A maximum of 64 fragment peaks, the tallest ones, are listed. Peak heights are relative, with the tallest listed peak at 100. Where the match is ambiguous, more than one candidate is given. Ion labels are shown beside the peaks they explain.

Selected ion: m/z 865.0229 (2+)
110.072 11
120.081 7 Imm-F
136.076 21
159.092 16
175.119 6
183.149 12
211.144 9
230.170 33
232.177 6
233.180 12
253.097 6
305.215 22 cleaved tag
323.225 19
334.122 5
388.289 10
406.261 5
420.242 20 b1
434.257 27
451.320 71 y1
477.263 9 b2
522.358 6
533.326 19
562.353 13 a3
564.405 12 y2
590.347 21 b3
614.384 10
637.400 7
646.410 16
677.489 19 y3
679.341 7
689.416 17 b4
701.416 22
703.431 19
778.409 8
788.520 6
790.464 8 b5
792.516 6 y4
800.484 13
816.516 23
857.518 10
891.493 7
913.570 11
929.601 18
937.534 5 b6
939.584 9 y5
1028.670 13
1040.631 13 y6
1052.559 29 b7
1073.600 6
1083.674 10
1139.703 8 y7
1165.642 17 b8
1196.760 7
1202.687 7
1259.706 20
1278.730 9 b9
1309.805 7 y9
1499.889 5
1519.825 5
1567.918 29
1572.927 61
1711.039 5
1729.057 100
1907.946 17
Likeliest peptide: [TMTpro]-DGIVTFDLIK[TMTpro]
Reliability: 0.99
Could also be: n/a
Modifications: a TMTpro tag on the N-terminus and a TMTpro tag on K10
Elemental formula: C68[13C]14H135N13[15N]4O22
Error: -0.4 ppm
Neutral mass: 1728.031 Da
Order not fixed by the main ion series: none

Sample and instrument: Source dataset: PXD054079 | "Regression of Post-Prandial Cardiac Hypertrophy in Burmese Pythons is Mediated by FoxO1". Organism(s): Python bivittatus. Sample details: material: heart ventricle tissue; mixed: pooled feeding timepoints (TMT multiplex). Peptides were produced with trypsin as the protease. Measured on Q Exactive HF-X. Fragment m/z values are singly charged equivalents where a charge could be assigned, and as recorded otherwise.